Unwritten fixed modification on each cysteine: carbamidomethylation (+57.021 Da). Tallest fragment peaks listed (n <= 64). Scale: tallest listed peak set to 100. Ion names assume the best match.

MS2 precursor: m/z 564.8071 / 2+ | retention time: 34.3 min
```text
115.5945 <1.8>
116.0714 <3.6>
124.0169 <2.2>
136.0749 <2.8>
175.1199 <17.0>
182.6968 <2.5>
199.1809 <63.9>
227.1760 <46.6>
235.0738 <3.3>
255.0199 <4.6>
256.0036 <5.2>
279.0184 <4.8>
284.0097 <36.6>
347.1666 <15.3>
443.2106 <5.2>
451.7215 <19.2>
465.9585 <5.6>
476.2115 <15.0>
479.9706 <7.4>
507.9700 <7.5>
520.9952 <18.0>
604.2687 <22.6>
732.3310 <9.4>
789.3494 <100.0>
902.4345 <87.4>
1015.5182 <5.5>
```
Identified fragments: 175.1199 y1 +R, 347.1666 y3 +GD, 476.2115 y4 +E, 604.2687 y5 +Q, 732.3310 y6 +Q, 789.3494 y7 +G, 902.4345 y8 +L, 451.7215 y8 2+, 1015.5182 y9 +L, 227.1760 b2 +LL, 443.2106 y8-NH3 2+, 199.1809 a2
Peptide: LLLGQQEGDR - near certain, 99%
Molecular formula: C47H81N15O17; Bond coverage: 8 of 9; Protein match: Sphingomyelin phosphodiesterase 2 (SMPD2, O60906); Neutral mass: 1127.600 Da

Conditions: Sample organism: Homo sapiens. Peptides were fragmented with HCD.